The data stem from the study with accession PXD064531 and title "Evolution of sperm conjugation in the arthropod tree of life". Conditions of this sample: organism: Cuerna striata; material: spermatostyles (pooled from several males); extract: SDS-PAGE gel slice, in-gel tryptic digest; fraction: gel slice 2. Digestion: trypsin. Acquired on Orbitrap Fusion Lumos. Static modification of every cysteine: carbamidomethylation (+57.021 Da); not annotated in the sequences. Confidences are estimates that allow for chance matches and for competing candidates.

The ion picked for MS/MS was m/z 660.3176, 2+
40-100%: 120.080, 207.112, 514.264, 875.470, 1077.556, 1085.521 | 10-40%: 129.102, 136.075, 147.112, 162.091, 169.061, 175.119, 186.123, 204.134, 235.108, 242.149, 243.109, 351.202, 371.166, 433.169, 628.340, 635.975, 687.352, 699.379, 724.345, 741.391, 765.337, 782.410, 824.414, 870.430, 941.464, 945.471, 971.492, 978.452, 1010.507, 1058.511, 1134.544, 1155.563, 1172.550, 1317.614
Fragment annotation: 147.112 = y1; 204.134 = y2; 351.202 = y3; 514.264 = y4; 741.391 = y6; 870.430 = y7; 941.464 = y8; 1085.521 = y10; 1172.550 = y11; 235.108 = b2; 129.102 = y1-H2O; 186.123 = y2-H2O; 207.112 = a2; 120.080 = Imm-F; 136.075 = Imm-Y
Peptide: FSGSAENIYFGK - near certain
Elemental formula: C61H86N14O19; Precursor mass error: +1.0 ppm; Source protein: VWFD domain-containing protein (g.43776, A0A1B6FEI7); Protein positions: 154-165; Order not fixed by the main ion series: G3-S4, N7-I8